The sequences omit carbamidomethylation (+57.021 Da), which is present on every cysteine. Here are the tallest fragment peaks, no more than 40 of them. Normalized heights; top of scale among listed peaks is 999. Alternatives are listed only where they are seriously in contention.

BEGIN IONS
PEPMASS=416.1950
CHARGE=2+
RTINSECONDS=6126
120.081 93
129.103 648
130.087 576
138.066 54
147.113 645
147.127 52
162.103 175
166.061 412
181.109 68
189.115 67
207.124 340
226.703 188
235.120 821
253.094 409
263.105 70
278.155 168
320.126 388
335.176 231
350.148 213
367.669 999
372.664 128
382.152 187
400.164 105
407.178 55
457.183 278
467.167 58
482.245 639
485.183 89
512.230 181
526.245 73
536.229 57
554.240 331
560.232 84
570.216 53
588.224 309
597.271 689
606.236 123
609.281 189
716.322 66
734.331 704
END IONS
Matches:
* PHDFGMK [near certain]
PTMs: none | Formula: C37H54N10O10S | Error: +1.1 ppm | Stretches of unproven order: none
Assigned peaks: 147.113 [y1], 278.155 [y2], 335.176 [y3], 482.245 [y4], 597.271 [y5], 734.331 [y6], 367.669 [y6++], 235.120 [b2], 350.148 [b3], 554.240 [b5], 129.103 [y1-H2O], 130.087 [y1-NH3], 716.322 [y6-H2O], 536.229 [b5-H2O], 207.124 [a2], 526.245 [a5], 253.094 [internal HD], 263.105 [internal DF], 320.126 [internal DFG], 400.164 [internal HDF], 457.183 [internal HDFG], 120.081 [imm F]

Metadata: The biological source of the sample is Homo sapiens. Experimental condition: strain: HEK293T; material: nuclear extract; extract: pull-down with biotinylated G4-containing core promoter DNA; treatment: vehicle (DMSO). The protease here was trypsin. The measurements used Orbitrap Exploris 480 as the mass spectrometer and HCD for fragmentation.